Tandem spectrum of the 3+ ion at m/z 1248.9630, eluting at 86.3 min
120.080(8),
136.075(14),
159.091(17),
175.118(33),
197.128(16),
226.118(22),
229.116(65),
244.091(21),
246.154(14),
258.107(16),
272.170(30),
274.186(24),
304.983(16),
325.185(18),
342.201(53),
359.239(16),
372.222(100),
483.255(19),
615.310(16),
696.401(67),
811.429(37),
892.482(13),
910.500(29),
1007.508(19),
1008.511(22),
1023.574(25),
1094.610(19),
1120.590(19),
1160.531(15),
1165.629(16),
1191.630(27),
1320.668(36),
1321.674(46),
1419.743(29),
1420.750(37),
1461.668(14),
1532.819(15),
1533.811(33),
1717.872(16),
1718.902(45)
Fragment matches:
372.222,y3 +PQK
696.401,y6 +PVQ
811.429,y7 +D
910.500,y8 +V
1023.574,y9 +I
1094.610,y10 +A
1165.629,y11 +A
229.116,b2 +VE
342.201,b3 +L
483.255,y4-NH3
892.482,y8-H2O
197.128,internal PV
226.118,internal QP
258.107,internal QE
325.185,internal PVQ
136.075,immonium Y
Assignment: VELLPALTDNYMYLIIDEDTQEAAIVDPVQPQK
Conf.: highly likely, 90%
Mods: none | Elemental formula: C168H266N38O56S | Precursor error: -4.9 ppm | Intensity explained: 48% | Bonds covered: 9 of 32 | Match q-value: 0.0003 | From protein: Hydroxyacylglutathione hydrolase, mitochondrial (Hagh, Q99KB8) | Protein positions: 52-84 | Protein's organism: Mus musculus | Precursor neutral mass: 3743.867 Da | Order not fixed by the main ion series: V1-E2, L4-E22, P28-Q30, P31-K33

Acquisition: The sample material stems from Mus musculus. Conditions of this sample: material: male germ cells; fraction: fraction 2. Digestion was done with trypsin. The fragmentation method was HCD, and the measurements were made on Q Exactive HF.